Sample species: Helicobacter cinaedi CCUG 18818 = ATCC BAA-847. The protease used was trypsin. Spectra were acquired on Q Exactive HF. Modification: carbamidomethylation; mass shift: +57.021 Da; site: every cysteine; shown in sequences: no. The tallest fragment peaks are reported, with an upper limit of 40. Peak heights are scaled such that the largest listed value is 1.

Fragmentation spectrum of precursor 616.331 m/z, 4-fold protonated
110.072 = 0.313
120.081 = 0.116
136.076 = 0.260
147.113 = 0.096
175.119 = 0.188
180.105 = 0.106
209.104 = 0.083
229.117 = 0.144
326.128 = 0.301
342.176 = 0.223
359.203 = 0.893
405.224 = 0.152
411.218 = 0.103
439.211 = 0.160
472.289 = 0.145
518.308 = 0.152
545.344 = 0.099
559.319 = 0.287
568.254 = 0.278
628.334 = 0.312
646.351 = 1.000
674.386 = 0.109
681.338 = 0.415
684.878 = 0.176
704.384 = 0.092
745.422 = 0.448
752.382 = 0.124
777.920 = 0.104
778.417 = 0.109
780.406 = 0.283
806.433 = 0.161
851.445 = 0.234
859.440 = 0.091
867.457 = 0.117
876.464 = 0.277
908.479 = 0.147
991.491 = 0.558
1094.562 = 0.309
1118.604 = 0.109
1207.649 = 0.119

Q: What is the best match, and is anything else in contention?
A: MGHIELVAPVAHIWYVSSLPSR
Certainty: high, 99%
Other possibilities: none found

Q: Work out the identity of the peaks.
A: imm. H (110.07) | imm. Y (136.08) | y1 (175.12) | y3^2 (180.11) | int. AH (209.10) | b3 (326.13) | y3-NH3 (342.18) | y3 (359.20) | int. PVAH (405.22) | a4 (411.22) | b4 (439.21) | y4 (472.29) | int. PVAHI (518.31) | y5 (559.32) | b5 (568.25) | b12^2 (628.33) | y6 (646.35) | b6 (681.34) | b13^2 (684.88) | int. PVAHIW (704.38) | y7 (745.42) | b14^2 (777.92) | b14^2 M+1 (778.42) | b7 (780.41) | y14^2 (806.43) | b8 (851.45) | b15^2 (859.44) | y8 (908.48) | y9 (1094.56) | b11 (1118.60) | y10 (1207.65)

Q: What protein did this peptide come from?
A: Multifunctional fusion protein (rpoB, A0ABN0B7Z4), residues 1482 to 1503.